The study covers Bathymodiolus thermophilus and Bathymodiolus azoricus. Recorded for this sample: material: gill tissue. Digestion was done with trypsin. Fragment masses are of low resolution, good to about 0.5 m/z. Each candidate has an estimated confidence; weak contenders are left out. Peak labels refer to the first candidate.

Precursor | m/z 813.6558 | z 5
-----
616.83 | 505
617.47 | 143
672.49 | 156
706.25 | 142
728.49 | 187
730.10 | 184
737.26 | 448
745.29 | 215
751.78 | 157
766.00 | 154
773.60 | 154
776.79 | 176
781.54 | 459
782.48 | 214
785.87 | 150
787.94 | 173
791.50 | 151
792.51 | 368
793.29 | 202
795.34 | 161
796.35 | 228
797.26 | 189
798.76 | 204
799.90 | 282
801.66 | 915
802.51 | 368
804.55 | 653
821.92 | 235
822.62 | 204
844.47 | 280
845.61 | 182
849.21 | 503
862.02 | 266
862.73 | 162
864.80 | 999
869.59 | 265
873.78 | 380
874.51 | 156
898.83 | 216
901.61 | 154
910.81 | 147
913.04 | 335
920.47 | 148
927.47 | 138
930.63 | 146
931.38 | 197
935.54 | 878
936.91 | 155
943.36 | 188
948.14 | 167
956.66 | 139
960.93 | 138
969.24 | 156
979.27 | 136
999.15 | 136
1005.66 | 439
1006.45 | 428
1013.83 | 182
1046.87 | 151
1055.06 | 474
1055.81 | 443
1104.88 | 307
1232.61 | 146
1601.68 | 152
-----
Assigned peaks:
* 672.49 = b5
* 737.26 = b13++ or y21+++
* 766.00 = b14++
* 801.66 = b15++
* 844.47 = b7
* 845.61 = b7 M+1
* 862.02 = y16++
* 864.80 = y26+++
* 943.36 = b8
* 948.14 = y18++
* 1005.66 = y19++
* 1055.06 = y20++
* 1104.88 = y21++
* 1232.61 = y24++
* 1601.68 = b15
Candidate peptides:
#1 YYFVVTAVKGDTEGAPSAVVDATPIVVLHKPLIANLPAK, 90%
Formula: C190H303N45O53
Theoretical neutral mass: 4063.2398 Da
Precursor error: +0.7 ppm
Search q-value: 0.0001